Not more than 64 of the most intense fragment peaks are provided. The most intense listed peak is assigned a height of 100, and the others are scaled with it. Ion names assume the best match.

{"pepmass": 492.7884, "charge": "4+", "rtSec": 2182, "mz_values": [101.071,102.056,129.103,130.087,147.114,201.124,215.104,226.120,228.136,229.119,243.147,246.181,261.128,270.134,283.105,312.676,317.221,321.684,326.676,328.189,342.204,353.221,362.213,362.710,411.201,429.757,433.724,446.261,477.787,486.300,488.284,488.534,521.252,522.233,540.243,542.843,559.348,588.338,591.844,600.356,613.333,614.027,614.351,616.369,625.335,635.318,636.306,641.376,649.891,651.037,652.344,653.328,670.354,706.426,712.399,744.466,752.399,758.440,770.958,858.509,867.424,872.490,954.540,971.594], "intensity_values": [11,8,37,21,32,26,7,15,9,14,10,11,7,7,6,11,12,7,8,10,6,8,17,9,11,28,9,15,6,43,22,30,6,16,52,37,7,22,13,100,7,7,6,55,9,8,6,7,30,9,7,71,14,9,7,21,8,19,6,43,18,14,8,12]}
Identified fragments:
mz,ion
147.11,y1 +K
246.18,y2 +V
317.22,y3 +A
446.26,y4 +E
559.35,y5 +I
616.37,y6 +G
744.47,y7 +K
858.51,y8 +N
429.76,y8^2+
971.59,y9 +I
486.30,y9^2+
542.84,y10^2+ +L
600.36,y11^2+ +D
649.89,y12^2+ +V
706.43,y13^2+ +L
770.96,y14^2+ +E
614.03,y17^3+ +GNK
670.35,b6
129.10,y1-H2O
130.09,y1-NH3
477.79,y9-NH3^2+
591.84,y11-NH3^2+
641.38,y12-NH3^2+
283.11,b3-NH3
411.20,b4-NH3
540.24,b5-NH3
270.13,b5-H2O^2+
652.34,b6-H2O
653.33,b6-NH3
326.68,b6-H2O^2+
752.40,b7-NH3
867.42,b8-NH3
433.72,b8-H2O^2+
101.07,a1
488.28,p-H2O^4+
488.53,p-NH3^4+
201.12,internal DL-CO
215.10,internal VD
228.14,internal IN
229.12,internal DL
243.15,internal NK
328.19,internal LVD
342.20,internal ELV
102.06,immonium E
Possible peptides:
1. QGNKELVDLINKGIEAVK, probability 99%
Monoisotopic mass: 1967.1051 Da | Intensity explained: 81% | Protein: Amino acid ABC transporter, periplasmic amino acid-binding protein (DVU_1238, Q72CP5) | Protein positions: 214-231 | Organism: Nitratidesulfovibrio vulgaris | Precursor neutral mass: 1967.124 Da | Order taken from the database: G2-K4

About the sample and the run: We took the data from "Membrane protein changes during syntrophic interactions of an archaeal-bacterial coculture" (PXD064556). Species listed for the study: Nitratidesulfovibrio vulgaris str. Hildenborough and Methanococcus maripaludis S2. The sample: material: whole cells; medium: CCMA medium, anaerobic, 37 °C; time: stationary phase. Peptides were produced with trypsin as the protease. MS/MS on Orbitrap Exploris 480, fragmentation by HCD.